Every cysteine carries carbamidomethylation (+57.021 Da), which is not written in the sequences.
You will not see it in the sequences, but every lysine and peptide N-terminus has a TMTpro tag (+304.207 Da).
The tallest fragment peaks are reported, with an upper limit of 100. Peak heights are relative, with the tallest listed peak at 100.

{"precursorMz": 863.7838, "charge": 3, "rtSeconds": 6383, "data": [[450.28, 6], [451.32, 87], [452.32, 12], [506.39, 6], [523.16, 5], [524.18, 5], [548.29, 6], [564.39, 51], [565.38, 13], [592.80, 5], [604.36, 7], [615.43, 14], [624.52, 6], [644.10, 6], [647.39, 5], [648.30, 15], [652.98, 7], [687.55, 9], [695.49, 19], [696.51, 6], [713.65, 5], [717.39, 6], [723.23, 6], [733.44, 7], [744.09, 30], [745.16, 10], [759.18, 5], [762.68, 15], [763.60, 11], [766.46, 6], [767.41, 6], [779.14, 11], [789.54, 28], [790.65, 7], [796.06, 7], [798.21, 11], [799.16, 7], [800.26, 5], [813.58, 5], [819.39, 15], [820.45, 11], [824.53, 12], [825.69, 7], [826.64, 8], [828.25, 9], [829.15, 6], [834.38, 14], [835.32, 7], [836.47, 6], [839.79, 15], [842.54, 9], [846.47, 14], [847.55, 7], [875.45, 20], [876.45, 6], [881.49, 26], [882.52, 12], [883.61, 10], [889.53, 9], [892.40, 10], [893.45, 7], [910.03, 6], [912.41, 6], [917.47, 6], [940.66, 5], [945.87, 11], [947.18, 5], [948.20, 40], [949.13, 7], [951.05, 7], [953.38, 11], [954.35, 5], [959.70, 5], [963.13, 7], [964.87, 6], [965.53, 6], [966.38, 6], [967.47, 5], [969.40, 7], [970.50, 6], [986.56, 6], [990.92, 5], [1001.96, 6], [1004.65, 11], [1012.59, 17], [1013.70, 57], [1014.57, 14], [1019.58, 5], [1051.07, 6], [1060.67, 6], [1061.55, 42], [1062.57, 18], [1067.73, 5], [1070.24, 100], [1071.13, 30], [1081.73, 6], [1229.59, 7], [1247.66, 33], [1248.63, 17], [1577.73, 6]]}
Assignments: 451.32 y1, 452.32 y1 M+1, 548.29 b2, 564.39 y2, 565.38 y2 M+1, 615.43 b8-H2O²⁺, 647.39 b3, 652.98 b9²⁺, 695.49 y3, 696.51 y3 M+1, 789.54 b11²⁺, 824.53 y4, 825.69 y4 M+1, 875.45 b5, 876.45 b5 M+1, 881.49 y5, 882.52 y5 M+1, 948.20 b14²⁺, 1004.65 b15-H2O²⁺, 1012.59 y6, 1013.70 b15²⁺, 1061.55 b6, 1062.57 b6 M+1, 1070.24 b16²⁺, 1247.66 b8, 1248.63 b8 M+1, 1577.73 b11
Assignment: ENVDIWSVGCIMGEMIK [0.99]
Mods: only the fixed ones
Formula: C101[13C]14H187N23[15N]4O33S3
Precursor mass error: -0.1 ppm
Intensity explained: 53%
Bond coverage: 12 of 16
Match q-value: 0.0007
From protein: Isoform 3 of Mitogen-activated protein kinase 8 (MAPK8, P45983-3)
Residues: 204-220
Observed mass: 2588.330 Da

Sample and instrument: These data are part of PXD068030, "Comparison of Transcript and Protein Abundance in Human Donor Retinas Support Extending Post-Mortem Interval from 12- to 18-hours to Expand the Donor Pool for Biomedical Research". Organism(s): Homo sapiens. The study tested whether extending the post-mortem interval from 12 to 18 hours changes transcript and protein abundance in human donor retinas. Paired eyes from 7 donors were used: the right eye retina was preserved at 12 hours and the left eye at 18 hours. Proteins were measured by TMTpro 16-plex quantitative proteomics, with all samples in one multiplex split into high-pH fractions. Conditions of this sample: material: retina (macular punch inferior to fovea); mixed in multiplex: post-mortem interval 12 h and 18 h, 7 donors; fraction: high pH fraction 31% acetonitrile. enzyme=trypsin. How were the spectra acquired? On Orbitrap Eclipse, using CID. Fragment m/z values are accurate only to about 0.5.